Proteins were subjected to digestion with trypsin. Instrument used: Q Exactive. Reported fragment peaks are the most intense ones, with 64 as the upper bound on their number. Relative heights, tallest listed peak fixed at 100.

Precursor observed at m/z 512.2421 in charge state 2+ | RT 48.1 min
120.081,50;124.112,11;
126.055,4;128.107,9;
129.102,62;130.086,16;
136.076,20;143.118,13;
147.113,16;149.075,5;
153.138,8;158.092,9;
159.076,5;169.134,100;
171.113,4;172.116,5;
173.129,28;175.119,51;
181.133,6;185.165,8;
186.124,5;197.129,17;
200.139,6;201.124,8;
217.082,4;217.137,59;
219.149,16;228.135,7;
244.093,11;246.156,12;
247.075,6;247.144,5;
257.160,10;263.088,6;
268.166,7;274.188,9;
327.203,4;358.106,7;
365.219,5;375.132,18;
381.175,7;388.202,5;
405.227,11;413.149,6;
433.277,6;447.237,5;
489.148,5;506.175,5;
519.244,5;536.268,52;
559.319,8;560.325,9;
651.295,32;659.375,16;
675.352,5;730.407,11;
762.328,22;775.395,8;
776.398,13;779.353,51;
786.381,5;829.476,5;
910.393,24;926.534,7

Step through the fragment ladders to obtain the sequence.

The precursor at m/z 512.2421 with charge 2+ has a neutral mass of 1022.470 Da.

y ladder, starting at 19.018 for water plus a proton, read from the C-terminus:
y1 175.119: +156.101 = R
y2 274.188: +99.069 = V
y3 405.227: +131.039 = M
y4 536.268: +131.041 = M
y5 651.295: +115.027 = D
y6 779.353: +128.058 = Q
y7 910.393: +131.040 = M
From the last y ion to the whole peptide (MH+): 113.08 = L/I

The spectrum is assigned to IMQDMMVR, calculated mass 1022.471 Da. Note that the steps do not separate L from I.

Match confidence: 99%
Fragment ions: 158.092 (y1-NH3), 175.119 (y1), 217.137 (a2), 257.160 (y2-NH3), 274.188 (y2), 375.132 (MQD internal), 381.175 (y6-H2O^2), 388.202 (y3-NH3), 405.227 (y3), 506.175 (MQDM internal), 519.244 (y4-NH3), 536.268 (y4), 651.295 (y5), 762.328 (y6-NH3), 779.353 (y6), 910.393 (y7)